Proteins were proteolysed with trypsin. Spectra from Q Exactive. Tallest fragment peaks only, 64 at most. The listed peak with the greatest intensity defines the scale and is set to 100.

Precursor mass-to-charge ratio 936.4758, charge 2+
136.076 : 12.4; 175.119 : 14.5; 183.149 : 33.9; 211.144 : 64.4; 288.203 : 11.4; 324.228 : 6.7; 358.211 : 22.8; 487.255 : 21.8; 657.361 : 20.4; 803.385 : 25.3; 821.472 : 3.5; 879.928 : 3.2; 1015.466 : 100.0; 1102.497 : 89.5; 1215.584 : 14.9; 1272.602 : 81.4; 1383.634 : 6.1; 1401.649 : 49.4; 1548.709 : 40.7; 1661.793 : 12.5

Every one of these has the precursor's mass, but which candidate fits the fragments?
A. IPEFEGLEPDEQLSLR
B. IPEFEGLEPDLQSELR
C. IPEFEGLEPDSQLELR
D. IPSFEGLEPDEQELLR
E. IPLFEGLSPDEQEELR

Answer E: IPLFEGLSPDEQEELR. Match counts for b and y ions: 6 for A, 6 for B, 6 for C, 5 for D and 14 for E.

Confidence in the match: secure
Interpreted peaks:
175.119: y1 +R
288.203: y2 +L
803.385: y6
1015.466: y8 +PD
1102.497: y9 +S
1215.584: y10 +L
1272.602: y11 +G
1401.649: y12 +E
1548.709: y13 +F
1661.793: y14 +L
879.928: y15^2 +P
211.144: b2 +IP
324.228: b3 +L
657.361: b6 +FEG
1383.634: y12-H2O
183.149: a2
358.211: PLF internal
487.255: PLFE internal